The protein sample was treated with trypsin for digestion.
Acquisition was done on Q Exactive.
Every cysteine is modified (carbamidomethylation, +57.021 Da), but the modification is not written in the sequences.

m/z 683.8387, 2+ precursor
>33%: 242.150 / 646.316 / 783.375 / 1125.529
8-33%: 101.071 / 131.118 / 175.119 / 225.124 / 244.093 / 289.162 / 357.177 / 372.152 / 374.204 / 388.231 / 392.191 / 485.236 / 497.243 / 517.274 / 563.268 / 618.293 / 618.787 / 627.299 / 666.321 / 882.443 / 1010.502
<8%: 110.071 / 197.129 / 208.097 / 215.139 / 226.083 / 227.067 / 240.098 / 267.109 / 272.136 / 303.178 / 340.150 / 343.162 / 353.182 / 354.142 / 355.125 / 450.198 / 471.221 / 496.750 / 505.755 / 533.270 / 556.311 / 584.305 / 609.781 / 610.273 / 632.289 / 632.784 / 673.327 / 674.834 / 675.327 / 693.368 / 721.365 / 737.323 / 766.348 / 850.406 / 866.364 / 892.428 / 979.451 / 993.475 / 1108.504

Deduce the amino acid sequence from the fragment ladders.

The 2+ precursor at m/z 683.8387 corresponds to a neutral mass of 1365.663 Da.

y-ion ladder, read starting at the C-terminus, from H2O plus a proton (19.018):
y1 175.119: +156.101 = R
y2 289.162: +114.043 = N
y3 388.231: +99.069 = V
y4 517.274: +129.043 = E
y5 646.316: +129.042 = E
y6 783.375: +137.059 = H
y7 882.443: +99.068 = V
y8 1010.502: +128.059 = Q
y9 1125.529: +115.027 = D
Last y -> MH+ (whole peptide): 241.14 = a gap that could be L/I + Q

b ions: N-terminus first, starting mass one proton (1.007):
b2 242.150: +241.143 = a gap that could be L/I + Q
b3 357.177: +115.027 = D
b4 485.236: +128.059 = Q
b5 584.305: +99.069 = V
b6 721.365: +137.060 = H
b7 850.406: +129.041 = E
b8 979.451: +129.045 = E
Step from the last b ion to MH+ less water: 369.21 = unidentified residues

Sequence with mass gaps: [241.143]DQVHEEVNR.

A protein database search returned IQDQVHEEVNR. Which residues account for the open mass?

Gap 241.143 -> IQ (241.143)
Whole peptide: calculated 1365.664 Da, measured 1365.663.

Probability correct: 0.99
Fragment annotation:
imm. Q: 101.071
imm. H: 110.071
y1: 175.119
b2-NH3: 225.124
b2: 242.150
internal QD: 244.093
internal HE: 267.109
y2-NH3: 272.136
y2: 289.162
b3-NH3: 340.150
internal DQV: 343.162
b3: 357.177
internal QDQ: 372.152
y3: 388.231
y6++: 392.191
internal QDQV: 471.221
b4: 485.236
y8-H2O++: 496.750
y8-NH3++: 497.243
y8++: 505.755
y4: 517.274
a5: 556.311
y9++: 563.268
b5: 584.305
y10-H2O++: 618.293
y10-NH3++: 618.787
y10++: 627.299
y5: 646.316
prec-H2O++: 674.834
prec-NH3++: 675.327
a6: 693.368
b6: 721.365
y6-NH3: 766.348
y6: 783.375
b7: 850.406
y7: 882.443
b8: 979.451
y8-NH3: 993.475
y8: 1010.502
y9-NH3: 1108.504
y9: 1125.529